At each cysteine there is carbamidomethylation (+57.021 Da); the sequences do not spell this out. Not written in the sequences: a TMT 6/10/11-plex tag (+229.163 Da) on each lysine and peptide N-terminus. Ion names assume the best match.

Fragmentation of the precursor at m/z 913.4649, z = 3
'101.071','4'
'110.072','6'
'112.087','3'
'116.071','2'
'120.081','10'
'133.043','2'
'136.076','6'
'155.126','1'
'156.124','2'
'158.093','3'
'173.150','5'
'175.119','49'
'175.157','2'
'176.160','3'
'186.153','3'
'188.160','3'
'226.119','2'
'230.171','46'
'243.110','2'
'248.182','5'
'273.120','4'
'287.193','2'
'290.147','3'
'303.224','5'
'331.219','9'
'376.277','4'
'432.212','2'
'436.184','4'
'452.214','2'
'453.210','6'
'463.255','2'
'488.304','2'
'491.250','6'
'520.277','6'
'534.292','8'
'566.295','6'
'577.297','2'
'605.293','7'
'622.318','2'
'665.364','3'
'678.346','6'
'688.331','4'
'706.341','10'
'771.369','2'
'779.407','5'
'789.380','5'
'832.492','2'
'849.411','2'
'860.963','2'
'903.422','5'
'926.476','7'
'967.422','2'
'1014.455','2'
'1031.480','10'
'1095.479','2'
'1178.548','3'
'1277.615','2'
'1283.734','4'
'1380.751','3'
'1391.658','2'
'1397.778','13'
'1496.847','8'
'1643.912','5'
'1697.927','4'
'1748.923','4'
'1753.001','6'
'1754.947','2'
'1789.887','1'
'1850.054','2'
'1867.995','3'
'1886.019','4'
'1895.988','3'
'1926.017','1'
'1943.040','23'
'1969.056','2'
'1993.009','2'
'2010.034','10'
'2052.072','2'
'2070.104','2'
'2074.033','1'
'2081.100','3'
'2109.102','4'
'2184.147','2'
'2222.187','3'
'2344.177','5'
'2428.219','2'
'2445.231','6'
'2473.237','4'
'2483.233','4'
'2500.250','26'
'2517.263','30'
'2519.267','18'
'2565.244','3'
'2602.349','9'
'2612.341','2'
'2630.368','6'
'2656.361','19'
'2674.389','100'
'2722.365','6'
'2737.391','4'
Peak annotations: 175.119 y1 +R | 290.147 y2 +D | 453.210 y3 +Y | 566.295 y4 +L | 665.364 y5 +V | 779.407 y6 +N | 926.476 y7 +F | 1283.734 y8 +K | 1397.778 y9 +N | 1496.847 y10 +V | 1643.912 y11 +F | 1886.019 y13 +NQ | 331.219 b1 +T | 491.250 b2 +C | 605.293 b3 +N | 706.341 b4 +T | 967.422 b6 +M[Oxidation]N | 1095.479 b7 +Q | 2074.033 b13 | 158.093 y1-17 | 273.120 y2-17 | 436.184 y3-17 | 1380.751 y9-17 | 1754.947 y12-17 | 1867.995 y13-18 | 1969.056 y14-64 | 2070.104 y15-64 | 2184.147 y16-64 | 2344.177 y17-64 | 688.331 b4-18 | 789.380 b5-64 | 903.422 b6-64 | 1031.480 b7-64 | 1178.548 b8-64 | 1277.615 b9-64 | 1391.658 b10-64 | 1748.923 b11-64 | 1895.988 b12-64 | 2010.034 b13-64 | 2109.102 b14-64 | 2222.187 b15-64 | 303.224 a1 | 463.255 a2 | 577.297 a3 | 678.346 a4 | 101.071 Q immonium | 112.087 R-17 immonium | 120.081 F immonium | 133.043 C(cam) immonium | 136.076 Y immonium | 230.171 cleaved tag
Matches:
- TCNTM[Oxidation]NQFVNKFNVLYDR | near certain
Formula: C114[13C]8H190N30[15N]2O35S2 | Theoretical neutral mass: 2737.3722 Da | Intensity explained: 48% | Bond coverage: 17 of 17 | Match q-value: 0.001 | From protein: COP9 signalosome complex subunit 6 (COPS6, Q7L5N1) | Organism: Homo sapiens | Observed mass: 2737.373 Da | Residues whose order the peaks leave open: none

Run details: The sample was prepared from Homo sapiens. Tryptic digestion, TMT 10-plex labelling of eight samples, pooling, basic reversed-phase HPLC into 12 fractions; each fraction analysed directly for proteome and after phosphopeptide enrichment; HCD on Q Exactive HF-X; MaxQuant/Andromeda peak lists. Recorded for this sample: strain: iPSC line with NKX2-1 GFP and SFTPC tdTomato reporters; material: iPSC-derived alveolar epithelial type 2 cells; genotype: doxycycline-inducible KRAS G12D in AAVS1; extract: whole proteome; tmt mix: doxycycline vs vehicle. The digesting enzyme was trypsin. Spectra were acquired on Q Exactive HF-X. The peak lists were processed by MaxQuant, which moves fragments of known charge to their 1+ m/z.